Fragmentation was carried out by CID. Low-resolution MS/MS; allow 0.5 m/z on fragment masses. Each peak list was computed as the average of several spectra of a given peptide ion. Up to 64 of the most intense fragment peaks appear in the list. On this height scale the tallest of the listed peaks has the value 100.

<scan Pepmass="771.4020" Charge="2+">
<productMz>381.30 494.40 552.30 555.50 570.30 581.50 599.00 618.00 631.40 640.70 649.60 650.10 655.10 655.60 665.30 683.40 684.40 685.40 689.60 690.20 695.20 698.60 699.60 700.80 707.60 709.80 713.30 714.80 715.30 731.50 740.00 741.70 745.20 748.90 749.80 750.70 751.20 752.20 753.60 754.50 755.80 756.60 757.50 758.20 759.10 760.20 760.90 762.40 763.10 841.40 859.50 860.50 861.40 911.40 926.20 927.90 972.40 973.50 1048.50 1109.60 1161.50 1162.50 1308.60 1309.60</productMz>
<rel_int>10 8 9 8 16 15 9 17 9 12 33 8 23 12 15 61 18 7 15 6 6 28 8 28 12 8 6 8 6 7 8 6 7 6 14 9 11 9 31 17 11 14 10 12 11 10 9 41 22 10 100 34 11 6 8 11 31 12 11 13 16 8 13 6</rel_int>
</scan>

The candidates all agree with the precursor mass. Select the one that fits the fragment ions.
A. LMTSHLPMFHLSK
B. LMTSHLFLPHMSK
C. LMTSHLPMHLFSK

Choice C, LMTSHLPMHLFSK. Match counts for b and y ions: 16 for A, 12 for B and 20 for C.

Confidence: 99%
Marked peaks:
y3	381.30
y4	494.40
b5-H2O	552.30
y9++	555.50
b5	570.30
b10++	581.50
y10++	599.00
y5	631.40
y11++	649.60
b6-H2O	665.30
b6	683.40
b6 isotope	684.40
y12++	714.80
y7-H2O	841.40
y7	859.50
y7 isotope	860.50
b8	911.40
y8	972.40
y8 isotope	973.50
b9	1048.50
y9	1109.60
b10	1161.50
b10 isotope	1162.50
b11	1308.60
b11 isotope	1309.60